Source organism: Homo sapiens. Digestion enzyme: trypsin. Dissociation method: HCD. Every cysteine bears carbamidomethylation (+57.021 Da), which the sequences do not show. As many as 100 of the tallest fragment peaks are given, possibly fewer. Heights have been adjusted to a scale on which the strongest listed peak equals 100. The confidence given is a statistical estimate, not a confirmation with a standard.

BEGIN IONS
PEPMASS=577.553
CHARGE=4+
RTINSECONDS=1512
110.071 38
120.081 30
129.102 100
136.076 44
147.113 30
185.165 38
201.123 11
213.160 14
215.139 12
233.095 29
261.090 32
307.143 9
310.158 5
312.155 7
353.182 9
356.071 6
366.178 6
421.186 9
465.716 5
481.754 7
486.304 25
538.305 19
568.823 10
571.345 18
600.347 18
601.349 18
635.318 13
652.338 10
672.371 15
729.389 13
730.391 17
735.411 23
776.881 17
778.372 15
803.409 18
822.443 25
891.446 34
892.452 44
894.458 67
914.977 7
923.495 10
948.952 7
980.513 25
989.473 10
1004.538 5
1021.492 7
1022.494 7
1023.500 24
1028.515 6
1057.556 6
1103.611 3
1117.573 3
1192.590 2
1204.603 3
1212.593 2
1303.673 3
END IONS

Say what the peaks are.
y1 147.113
y2 307.143
y3 421.186
y5 635.318
y7 803.409
y9 989.473
y10 1117.573
y11 1204.603
y12 1303.673
y12^2+ 652.338
y17^2+ 914.977
b2 213.160
b7 778.372
b9 1004.538
b10 1103.611
y1-H2O 129.102
a2 185.165
internal-VEH 366.178
imm. H 110.071

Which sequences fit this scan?
  IVEHPSDLIVSKGEPATLNCK, probability 0.99

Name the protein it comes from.
Roundabout homolog 1 (ROBO1, Q9Y6N7), residues 70 to 90.

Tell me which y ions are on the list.
y1, y2, y3, y5, y7, y9, y10, y11, y12 and y17.